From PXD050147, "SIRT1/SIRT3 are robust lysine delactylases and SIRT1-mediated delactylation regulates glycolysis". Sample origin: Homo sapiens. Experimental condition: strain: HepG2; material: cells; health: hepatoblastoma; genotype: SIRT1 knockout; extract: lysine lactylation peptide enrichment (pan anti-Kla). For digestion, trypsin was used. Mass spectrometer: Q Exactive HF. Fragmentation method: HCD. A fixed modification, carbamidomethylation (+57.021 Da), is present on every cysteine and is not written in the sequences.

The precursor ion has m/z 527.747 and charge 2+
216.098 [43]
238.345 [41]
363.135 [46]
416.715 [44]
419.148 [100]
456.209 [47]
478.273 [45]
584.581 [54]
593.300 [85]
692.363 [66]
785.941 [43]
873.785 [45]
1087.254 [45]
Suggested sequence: TGGM(ox)VDMK(lac)K
Assignment confidence: likely
Alternatives: TGGM(ox)VDMKK(lac) (unlikely)
Same sequence; the site is what is uncertain.
Precursor neutral mass: 1053.479 Da
Fragment matches (first sequence):
- b(3), 216.098
- b(4), 363.135
- y(3), 478.273
- y(4), 593.300
- y(5), 692.363